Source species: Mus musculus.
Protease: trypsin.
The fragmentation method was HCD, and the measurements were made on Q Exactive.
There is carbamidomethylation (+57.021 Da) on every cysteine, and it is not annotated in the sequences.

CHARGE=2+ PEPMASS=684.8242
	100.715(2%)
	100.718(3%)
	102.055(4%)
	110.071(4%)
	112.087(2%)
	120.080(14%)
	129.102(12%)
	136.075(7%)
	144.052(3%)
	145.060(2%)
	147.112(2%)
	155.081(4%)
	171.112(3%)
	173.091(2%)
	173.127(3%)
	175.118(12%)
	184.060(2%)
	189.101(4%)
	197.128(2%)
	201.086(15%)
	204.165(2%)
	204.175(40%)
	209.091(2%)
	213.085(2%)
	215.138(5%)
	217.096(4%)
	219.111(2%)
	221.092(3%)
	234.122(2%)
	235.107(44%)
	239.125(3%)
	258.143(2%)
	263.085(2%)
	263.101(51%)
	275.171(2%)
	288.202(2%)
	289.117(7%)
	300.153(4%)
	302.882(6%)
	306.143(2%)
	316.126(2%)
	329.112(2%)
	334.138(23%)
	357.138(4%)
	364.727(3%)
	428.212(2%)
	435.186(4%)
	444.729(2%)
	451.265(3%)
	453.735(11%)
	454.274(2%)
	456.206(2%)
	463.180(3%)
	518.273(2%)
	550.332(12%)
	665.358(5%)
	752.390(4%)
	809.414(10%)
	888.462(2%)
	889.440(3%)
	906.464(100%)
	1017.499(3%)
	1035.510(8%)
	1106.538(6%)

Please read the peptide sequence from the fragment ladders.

In neutral form, the 2+ precursor at m/z 684.8242 has a mass of 1367.634 Da.

Starting from water plus a proton (19.018), the y series reads from the C-terminus:
y1 175.118: +156.100 = R
y2 288.202: +113.084 = L/I
y3 451.265: +163.063 = Y
y4 550.332: +99.067 = V
y5 665.358: +115.026 = D
y6 752.390: +87.032 = S
y7 809.414: +57.024 = G
y8 906.464: +97.050 = P
y9 1035.510: +129.046 = E
y10 1106.538: +71.028 = A
Spacing between the final y ion and MH+: 262.10 = maybe D + F; order not shown

b series, N-terminal residue first, counted from a proton (1.007):
b2 263.101: +262.094 = maybe D + F, or M + M; order not shown
b3 334.138: +71.037 = A
b4 463.180: +129.042 = E

Together the steps give <gap 262.094>AEPGSDVYLR, with each open stretch written as its mass. Any L could be I.

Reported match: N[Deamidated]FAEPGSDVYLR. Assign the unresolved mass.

262.094: N[Deamidated]F, 262.095 by calculation
Calculated mass 1367.636 Da; observed 1367.634 Da.

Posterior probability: 0.99
Identified fragments: immonium E at 102.06; immonium R-NH3 at 112.09; immonium F at 120.08; immonium Y at 136.08; internal-GS at 145.06; internal-PG at 155.08; internal-AE-CO at 173.09; y1 at 175.12; internal-AE at 201.09; internal-FA at 219.11; a2 at 235.11; b2 at 263.10; y2 at 288.20; a3 at 306.14; b3-H2O at 316.13; b3 at 334.14; internal-PGSD at 357.14; a4 at 435.19; y8-H2O++ at 444.73; y3 at 451.27; y8++ at 453.74; internal-PGSDV at 456.21; b4 at 463.18; y4 at 550.33; y5 at 665.36; y6 at 752.39; y7 at 809.41; y8-H2O at 888.46; y8-NH3 at 889.44; y8 at 906.46; y9-H2O at 1017.50; y9 at 1035.51; y10 at 1106.54